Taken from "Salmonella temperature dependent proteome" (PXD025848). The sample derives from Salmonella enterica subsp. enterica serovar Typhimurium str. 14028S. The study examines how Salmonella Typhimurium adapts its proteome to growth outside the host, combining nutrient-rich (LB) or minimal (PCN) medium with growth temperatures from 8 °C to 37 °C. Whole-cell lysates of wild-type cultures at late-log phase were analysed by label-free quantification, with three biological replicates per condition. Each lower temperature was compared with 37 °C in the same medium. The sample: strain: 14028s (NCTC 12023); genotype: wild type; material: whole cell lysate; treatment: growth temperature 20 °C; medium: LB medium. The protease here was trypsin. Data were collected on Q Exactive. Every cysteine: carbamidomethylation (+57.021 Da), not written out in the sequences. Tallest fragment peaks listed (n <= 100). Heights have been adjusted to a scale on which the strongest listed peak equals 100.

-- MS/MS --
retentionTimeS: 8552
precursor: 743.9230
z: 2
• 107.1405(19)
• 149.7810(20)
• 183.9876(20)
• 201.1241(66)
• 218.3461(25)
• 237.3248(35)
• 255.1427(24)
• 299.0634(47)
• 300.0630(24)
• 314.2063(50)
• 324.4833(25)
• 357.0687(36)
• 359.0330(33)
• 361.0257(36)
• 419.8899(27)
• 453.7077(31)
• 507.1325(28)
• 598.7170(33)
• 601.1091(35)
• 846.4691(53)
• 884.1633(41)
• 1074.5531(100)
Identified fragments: 201.12 b2, 314.21 b3, 846.47 y8, 1074.55 y10
Match: SLLVDLIASLEADK
Est. probability: 90%
Calculated mass: 1485.8290 Da | Bond coverage: 4 of 13 | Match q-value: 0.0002 | Protein: AAA domain-containing protein (STM14_1428, A0A0F6B088) | Position in protein: 159-172 | Taxon: Salmonella typhimurium | Precursor neutral mass: 1485.831 Da